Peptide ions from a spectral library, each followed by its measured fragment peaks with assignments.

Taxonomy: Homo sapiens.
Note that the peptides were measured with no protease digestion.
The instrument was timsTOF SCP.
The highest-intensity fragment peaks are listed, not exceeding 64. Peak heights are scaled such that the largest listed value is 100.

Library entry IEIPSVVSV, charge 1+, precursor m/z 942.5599
243.136 2 b2
266.156 3
284.161 12 int PSV
304.188 2 y3
355.238 10
356.217 1 b3
379.231 2
383.232 28 int PSVV
395.193 2
397.244 3 int IPSV
410.270 4
411.225 2
413.199 1
425.262 1
427.299 2
442.266 3
452.245 6
453.254 3
455.284 2
468.318 2
470.264 7 int PSVVS
488.276 2
496.314 9
500.274 1
508.277 6
522.284 4 b5-H2O
526.290 16
529.291 1
540.316 4 b5
569.321 3 y6-H2O
580.294 1
587.342 100 y6
593.363 2
595.354 2
604.272 2
607.345 6
611.380 7 a6
621.361 21 b6-H2O
625.355 29
639.373 32 b6
676.375 2
682.392 8
693.431 1
700.423 17 y7
711.458 2
712.390 7
720.430 3 b7-H2O
722.402 1
738.437 33 b7
744.432 5
768.424 1
780.441 1
785.350 1
807.454 1 b8-H2O
824.468 3
825.472 9 b8
845.463 2
896.373 1
899.522 1
924.379 1
925.553 2
926.497 3
944.477 5
944.557 5
Confidence: 0.99